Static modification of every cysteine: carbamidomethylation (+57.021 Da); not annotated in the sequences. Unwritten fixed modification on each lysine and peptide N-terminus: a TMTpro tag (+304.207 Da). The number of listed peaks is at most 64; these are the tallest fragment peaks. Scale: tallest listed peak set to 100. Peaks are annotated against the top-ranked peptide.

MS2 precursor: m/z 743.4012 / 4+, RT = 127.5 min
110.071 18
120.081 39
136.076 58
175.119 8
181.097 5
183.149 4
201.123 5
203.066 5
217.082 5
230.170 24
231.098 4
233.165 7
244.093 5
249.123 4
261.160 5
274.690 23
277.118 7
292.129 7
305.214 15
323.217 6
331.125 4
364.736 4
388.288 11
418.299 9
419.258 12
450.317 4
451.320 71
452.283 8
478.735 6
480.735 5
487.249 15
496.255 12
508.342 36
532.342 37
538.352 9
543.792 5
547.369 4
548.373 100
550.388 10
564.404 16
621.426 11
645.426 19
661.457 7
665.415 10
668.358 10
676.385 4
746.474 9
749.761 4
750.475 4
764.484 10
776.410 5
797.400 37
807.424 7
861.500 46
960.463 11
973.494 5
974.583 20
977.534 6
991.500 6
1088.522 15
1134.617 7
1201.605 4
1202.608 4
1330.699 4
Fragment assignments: y1 at 451.32, y2 at 548.37, y2++ at 274.69, y3 at 661.46, b1 at 419.26, b2 at 532.34, b3 at 645.43, b4 at 746.47, b5 at 861.50, b6 at 974.58, b7 at 1134.62, int(SDQ) at 331.13, int(QLLP) at 452.28, whole tag at 305.21
Ranked matches:
* NLITDICTEQCTLSDQLLPK	0.99
Mods: only the fixed ones
Molecular formula: C115[13C]14H218N28[15N]4O42S2
Error: +2.0 ppm
Explained intensity: 42%
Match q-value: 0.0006
Species: Homo sapiens

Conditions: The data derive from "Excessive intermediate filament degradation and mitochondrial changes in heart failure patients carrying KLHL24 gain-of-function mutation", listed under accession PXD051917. This sample is of Homo sapiens origin. Digested with trypsin. Instrument used: Orbitrap Exploris 480. Fragmentation used: HCD.